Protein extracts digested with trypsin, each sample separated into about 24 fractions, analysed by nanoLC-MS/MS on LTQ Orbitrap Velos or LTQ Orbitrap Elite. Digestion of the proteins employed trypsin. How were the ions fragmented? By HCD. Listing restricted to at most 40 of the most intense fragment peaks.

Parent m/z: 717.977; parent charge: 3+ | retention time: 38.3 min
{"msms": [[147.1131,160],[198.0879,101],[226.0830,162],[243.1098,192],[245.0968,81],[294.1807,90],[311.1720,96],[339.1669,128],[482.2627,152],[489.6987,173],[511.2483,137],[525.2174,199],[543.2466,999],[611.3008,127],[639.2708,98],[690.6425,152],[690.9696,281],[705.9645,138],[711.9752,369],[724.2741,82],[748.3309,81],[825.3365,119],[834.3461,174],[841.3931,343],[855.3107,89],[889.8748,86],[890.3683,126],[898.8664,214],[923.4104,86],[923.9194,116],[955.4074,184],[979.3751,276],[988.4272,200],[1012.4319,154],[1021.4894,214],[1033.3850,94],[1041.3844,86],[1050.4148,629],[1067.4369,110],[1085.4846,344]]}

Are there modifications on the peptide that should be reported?
Yes. On the peptide: oxidation on M12.

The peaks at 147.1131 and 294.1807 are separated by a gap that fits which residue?
The gap is 147.0676, which matches phenylalanine (F), residue mass 147.0684.

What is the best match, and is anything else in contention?
  QNLEGDHSDAPM[+15.9949]ETETSFK (0.99)

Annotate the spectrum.
  543.2466 y9^2
  1050.4148 b10-NH3
  711.9752 precursor-H2O^3
  1085.4846 y9
  841.3931 y7
  979.3751 b9-NH3
  898.8664 y16^2
  1021.4894 y9-CH4SO
  988.4272 y8
  525.2174 b10-H2O^2
  243.1098 b2
  955.4074 y17^2
  834.3461 y15^2
  489.6987 b9-H2O^2
  226.0830 b2-NH3
  147.1131 y1
  1012.4319 y18^2
  482.2627 y4
  511.2483 y9-CH4SO^2
  339.1669 b3-NH3
  611.3008 y5
  825.3365 y15-H2O^2
  923.9194 y17-CH4SO^2 M+1
  1067.4369 b10
  639.2708 b6-H2O
  294.1807 y2
  923.4104 y17-CH4SO^2
  748.3309 y13^2
  245.0968 internal PM[+15.9949]

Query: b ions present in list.
b2 and b10.

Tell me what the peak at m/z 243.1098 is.
The ion b2 gives the peak at m/z 243.1098; it corresponds to the first 2 residues (QN), charge 1+.

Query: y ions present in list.
y1, y2, y4, y5, y7, y8, y9, y13, y15, y16, y17 and y18.